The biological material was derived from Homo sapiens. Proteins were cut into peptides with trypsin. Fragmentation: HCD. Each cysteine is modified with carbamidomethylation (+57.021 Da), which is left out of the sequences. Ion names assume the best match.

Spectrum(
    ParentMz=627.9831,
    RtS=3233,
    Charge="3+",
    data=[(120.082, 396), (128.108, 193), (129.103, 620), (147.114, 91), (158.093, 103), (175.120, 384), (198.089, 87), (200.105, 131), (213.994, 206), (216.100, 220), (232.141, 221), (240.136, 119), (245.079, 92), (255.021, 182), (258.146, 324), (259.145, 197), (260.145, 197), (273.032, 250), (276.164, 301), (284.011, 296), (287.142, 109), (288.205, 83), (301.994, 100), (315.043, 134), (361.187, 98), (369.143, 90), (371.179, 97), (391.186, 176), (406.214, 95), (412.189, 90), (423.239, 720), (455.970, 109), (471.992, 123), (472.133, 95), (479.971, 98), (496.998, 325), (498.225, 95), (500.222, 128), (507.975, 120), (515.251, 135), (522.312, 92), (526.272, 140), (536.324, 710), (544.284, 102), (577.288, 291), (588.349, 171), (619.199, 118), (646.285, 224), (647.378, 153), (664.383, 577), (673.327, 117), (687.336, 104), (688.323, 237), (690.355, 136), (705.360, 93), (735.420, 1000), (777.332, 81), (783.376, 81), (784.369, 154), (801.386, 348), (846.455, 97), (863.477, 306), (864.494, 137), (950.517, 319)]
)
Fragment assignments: 120.082 = imm F; 128.108 = a1; 158.093 = y1-NH3; 175.120 = y1; 198.089 = internal SQ-H2O; 200.105 = internal QA; 216.100 = internal SQ; 240.136 = internal KE-H2O; 258.146 = internal KE; 260.145 = internal MK; 287.142 = b2; 406.214 = y3-NH3; 423.239 = y3; 515.251 = internal KEEQ; 526.272 = b4-H2O; 536.324 = y4; 544.284 = b4; 664.383 = y5; 673.327 = b5; 735.420 = y6; 783.376 = b6-H2O; 784.369 = b6-NH3; 801.386 = b6; 846.455 = y7-NH3; 863.477 = y7; 950.517 = y8
Best hit: (+42.01)-LMKEEQMSQAQLFTR (99%)
Mods: acetylation on the N-terminus | Calculated monoisotopic mass: 1880.9125 Da | Precursor error: +8.0 ppm | Organism: Homo sapiens | Neutral mass: 1880.927 Da | Order taken from the database: L1-M2, K3-E4, F13-T14